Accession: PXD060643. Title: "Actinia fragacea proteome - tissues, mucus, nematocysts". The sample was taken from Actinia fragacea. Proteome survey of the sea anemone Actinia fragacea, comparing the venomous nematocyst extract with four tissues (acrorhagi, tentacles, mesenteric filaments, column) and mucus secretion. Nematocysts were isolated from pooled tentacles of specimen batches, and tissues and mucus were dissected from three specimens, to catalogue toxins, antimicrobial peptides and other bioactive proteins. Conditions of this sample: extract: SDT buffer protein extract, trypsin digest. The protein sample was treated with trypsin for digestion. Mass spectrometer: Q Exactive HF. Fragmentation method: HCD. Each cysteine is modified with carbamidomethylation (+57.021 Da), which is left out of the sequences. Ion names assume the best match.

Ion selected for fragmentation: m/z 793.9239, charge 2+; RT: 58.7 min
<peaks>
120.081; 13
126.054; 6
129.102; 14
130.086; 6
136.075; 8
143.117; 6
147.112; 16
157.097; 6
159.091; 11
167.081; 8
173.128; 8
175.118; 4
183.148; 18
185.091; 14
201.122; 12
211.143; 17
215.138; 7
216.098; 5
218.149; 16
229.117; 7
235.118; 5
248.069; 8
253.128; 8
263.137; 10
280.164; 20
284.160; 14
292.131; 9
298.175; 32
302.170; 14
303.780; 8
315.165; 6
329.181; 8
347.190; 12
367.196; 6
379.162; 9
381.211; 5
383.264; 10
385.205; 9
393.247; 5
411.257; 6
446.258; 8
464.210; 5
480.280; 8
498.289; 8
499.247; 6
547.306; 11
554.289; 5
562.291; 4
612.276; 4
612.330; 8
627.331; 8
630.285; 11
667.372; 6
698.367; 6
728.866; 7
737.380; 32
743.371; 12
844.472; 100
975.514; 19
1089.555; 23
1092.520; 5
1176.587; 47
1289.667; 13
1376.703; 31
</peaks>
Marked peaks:
m/z 147.112: y1
m/z 218.149: y2
m/z 347.190: y3
m/z 446.258: y4
m/z 547.306: y5
m/z 844.472: y8
m/z 975.514: y9
m/z 1089.555: y10
m/z 1176.587: y11
m/z 1289.667: y12
m/z 1376.703: y13
m/z 737.380: y14(2+)
m/z 211.143: b2
m/z 298.175: b3
m/z 411.257: b4
m/z 498.289: b5
m/z 612.330: b6
m/z 743.371: b7
m/z 129.102: y1-H2O
m/z 130.086: y1-NH3
m/z 201.122: y2-NH3
m/z 329.181: y3-H2O
m/z 728.866: y14-NH3(2+)
m/z 280.164: b3-H2O
m/z 393.247: b4-H2O
m/z 480.280: b5-H2O
m/z 183.148: a2
m/z 383.264: a4
m/z 157.097: PS-CO internal
m/z 167.081: PS-H2O internal
m/z 185.091: PS internal
m/z 215.138: LT internal
m/z 229.117: VE internal
m/z 284.160: SLT-H2O internal
m/z 302.170: SLT internal
m/z 315.165: LSN internal
m/z 385.205: PSLS internal
m/z 499.247: PSLSN internal
m/z 627.331: PSLTVE internal
m/z 630.285: PSLSNM internal
Possible sequences:
- LPSLSNMPSLTVEAK [near certain]
Molecular formula: C69H119N17O23S
Share of listed intensity explained: 79%
Bond coverage: 12 of 14
Protein: Sushi, von Willebrand factor type A, EGF and pentraxin domain-containing protein 1-like (LOC116291189, A0A6P8HGW1)
Stretches of unproven order: P8-L10